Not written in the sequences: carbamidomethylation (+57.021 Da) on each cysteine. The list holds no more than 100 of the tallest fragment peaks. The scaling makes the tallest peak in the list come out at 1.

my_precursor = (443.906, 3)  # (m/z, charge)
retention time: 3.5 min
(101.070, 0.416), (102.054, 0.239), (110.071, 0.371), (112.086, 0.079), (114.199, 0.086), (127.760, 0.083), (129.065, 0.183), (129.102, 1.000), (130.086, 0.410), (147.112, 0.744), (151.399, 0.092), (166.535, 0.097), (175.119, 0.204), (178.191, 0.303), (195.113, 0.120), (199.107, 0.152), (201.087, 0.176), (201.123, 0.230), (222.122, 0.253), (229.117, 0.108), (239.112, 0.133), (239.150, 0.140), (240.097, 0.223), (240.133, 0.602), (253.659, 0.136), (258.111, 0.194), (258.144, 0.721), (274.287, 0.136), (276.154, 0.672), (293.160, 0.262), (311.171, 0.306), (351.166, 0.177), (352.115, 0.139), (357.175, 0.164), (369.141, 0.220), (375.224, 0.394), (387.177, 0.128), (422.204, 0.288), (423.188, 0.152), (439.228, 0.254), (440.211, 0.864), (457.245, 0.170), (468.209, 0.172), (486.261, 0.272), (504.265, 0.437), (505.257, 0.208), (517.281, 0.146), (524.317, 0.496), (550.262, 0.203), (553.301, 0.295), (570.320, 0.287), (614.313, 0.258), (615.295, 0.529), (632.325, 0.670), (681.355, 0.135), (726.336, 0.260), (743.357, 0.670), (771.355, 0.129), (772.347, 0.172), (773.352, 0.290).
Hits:
- QKAELQQEVEK	99%
Calculated monoisotopic mass: 1328.6936 Da; Share of listed intensity explained: 66%; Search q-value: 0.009
What each peak is: 147.112 y1, 276.154 y2, 375.224 y3, 504.265 y4, 632.325 y5, 457.245 b4, 570.320 b5, 129.102 y1-H2O, 130.086 y1-NH3, 258.144 y2-H2O, 486.261 y4-H2O, 614.313 y5-H2O, 615.295 y5-NH3, 743.357 y6-NH3, 239.150 b2-H2O, 240.133 b2-NH3, 311.171 b3-NH3, 439.228 b4-H2O, 440.211 b4-NH3, 553.301 b5-NH3, 681.355 b6-NH3, 101.070 a1, 201.087 int(AE), 201.123 int(EV-CO), 229.117 int(EV), 240.097 int(QE-H2O), 258.111 int(QE), 357.175 int(QEV), 102.054 imm. E

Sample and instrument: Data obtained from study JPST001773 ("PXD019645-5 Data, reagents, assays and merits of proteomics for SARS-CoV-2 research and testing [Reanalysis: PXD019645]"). The protease here was trypsin. The mass spectrometer was Orbitrap Fusion Lumos.